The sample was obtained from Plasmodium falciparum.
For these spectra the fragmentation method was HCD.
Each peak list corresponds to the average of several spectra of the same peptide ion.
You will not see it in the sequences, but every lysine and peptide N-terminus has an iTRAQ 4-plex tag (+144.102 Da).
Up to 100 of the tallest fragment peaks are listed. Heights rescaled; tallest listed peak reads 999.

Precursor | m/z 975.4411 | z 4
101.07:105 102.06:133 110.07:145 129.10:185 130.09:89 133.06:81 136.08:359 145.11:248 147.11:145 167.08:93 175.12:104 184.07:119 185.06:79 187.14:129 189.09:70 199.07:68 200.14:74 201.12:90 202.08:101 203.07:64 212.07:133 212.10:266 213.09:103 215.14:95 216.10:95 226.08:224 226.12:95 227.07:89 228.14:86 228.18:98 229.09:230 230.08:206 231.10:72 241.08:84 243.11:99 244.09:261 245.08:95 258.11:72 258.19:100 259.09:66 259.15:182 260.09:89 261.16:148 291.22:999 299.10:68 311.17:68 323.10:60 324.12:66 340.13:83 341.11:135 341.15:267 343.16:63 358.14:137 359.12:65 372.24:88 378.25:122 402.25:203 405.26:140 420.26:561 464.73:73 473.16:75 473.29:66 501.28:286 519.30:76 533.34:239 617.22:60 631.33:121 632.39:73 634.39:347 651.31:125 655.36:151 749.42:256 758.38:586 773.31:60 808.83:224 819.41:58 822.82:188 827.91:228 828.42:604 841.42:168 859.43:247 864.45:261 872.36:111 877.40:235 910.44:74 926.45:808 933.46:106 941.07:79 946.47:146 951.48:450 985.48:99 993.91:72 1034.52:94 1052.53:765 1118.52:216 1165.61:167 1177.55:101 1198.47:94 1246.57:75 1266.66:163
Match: LNEEQTSGDQNDLSDNNENNQETITSDDTLEK (0.99)
Elemental formula: C149[13C]6H248N44[15N]2O71
Explained intensity: 45%
Fragment annotation:
101.07  immonium Q
102.06  immonium E
145.11  tag ion
258.19  b_1
260.09  int. SGD
291.22  y_1
343.16  int. NDL
358.14  int. DQN
372.24  b_2
402.25  y_2-18
420.26  y_2
473.16  int. DQND
473.29  a_3
501.28  b_3
533.34  y_3
634.39  y_4
749.42  y_5
758.38  b_5
819.41  y_13^2
841.42  b_6-18
859.43  b_6
864.45  y_6
933.46  y_7-18
946.47  b_7
951.48  y_7
985.48  b_8-18
1034.52  y_8-18
1052.53  y_8
1118.52  b_9
1165.61  y_9
1246.57  b_10
1266.66  y_10